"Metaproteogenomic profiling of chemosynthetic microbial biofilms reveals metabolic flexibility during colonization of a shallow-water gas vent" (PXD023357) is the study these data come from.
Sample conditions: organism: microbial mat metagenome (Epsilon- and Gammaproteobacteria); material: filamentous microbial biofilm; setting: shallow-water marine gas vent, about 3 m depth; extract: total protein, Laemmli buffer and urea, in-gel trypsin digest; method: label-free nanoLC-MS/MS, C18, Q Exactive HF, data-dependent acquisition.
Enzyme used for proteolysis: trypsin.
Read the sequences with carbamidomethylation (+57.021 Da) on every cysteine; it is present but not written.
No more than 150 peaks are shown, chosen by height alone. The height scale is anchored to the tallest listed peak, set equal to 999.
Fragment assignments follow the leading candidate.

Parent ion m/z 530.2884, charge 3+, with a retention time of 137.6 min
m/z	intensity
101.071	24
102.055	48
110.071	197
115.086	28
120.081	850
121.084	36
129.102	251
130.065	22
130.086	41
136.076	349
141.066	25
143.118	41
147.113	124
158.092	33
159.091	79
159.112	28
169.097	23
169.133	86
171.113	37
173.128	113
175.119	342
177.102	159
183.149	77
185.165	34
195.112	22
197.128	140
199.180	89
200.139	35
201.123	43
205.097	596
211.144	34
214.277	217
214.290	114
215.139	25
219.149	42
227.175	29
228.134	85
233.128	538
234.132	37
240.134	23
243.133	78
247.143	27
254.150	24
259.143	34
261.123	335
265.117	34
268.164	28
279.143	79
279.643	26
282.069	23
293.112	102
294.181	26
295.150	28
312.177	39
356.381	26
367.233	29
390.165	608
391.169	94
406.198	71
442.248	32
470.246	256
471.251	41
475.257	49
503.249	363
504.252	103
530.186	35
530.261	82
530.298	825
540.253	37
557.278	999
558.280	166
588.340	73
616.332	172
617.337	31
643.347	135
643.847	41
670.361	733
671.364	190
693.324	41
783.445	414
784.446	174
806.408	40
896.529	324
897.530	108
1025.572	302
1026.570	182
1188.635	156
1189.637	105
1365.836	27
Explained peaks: y1 = 175.119, y2 = 312.177, y4 = 470.246, y5 = 557.278, y5^2 = 279.143, y6 = 670.361, y7 = 783.445, y8 = 896.529, y9 = 1025.572, y10 = 1188.635, y11^2 = 643.347, b2 = 205.097, b6 = 693.324, b7 = 806.408, y1-NH3 = 158.092, y2-NH3 = 295.150, y5-NH3 = 540.253, a2 = 177.102, internal VP-CO = 169.133, internal IS-CO = 173.128, internal VP = 197.128, internal LI-CO = 199.180, internal IS = 201.123, internal EL-CO = 215.139, internal LI = 227.175, internal PY-CO = 233.128, internal EL = 243.133, internal GVP = 254.150, internal PY = 261.123, internal YE-CO = 265.117, internal YE = 293.112, internal PYE = 390.165, internal YEL = 406.198, internal PYEL = 503.249, internal PYELI = 616.332, Imm-E = 102.055, Imm-H = 110.071, Imm-F = 120.081, Imm-Y = 136.076, Imm-F iso1 = 121.084, internal PY-CO iso1 = 234.132, y5^2 iso1 = 279.643, internal PYE iso1 = 391.169, y4 iso1 = 471.251, internal PYEL iso1 = 504.252, y5 iso1 = 558.280, internal PYELI iso1 = 617.337, y11^2 iso1 = 643.847, y6 iso1 = 671.364, y7 iso1 = 784.446, y8 iso1 = 897.530, y9 iso1 = 1026.570, y10 iso1 = 1189.637
Plausible peptides:
* FGVPYELIISSAHR (prob. 99%)
Modifications: none
Precursor error: +1.5 ppm
Share of listed intensity explained: 79%
Neutral mass: 1587.843 Da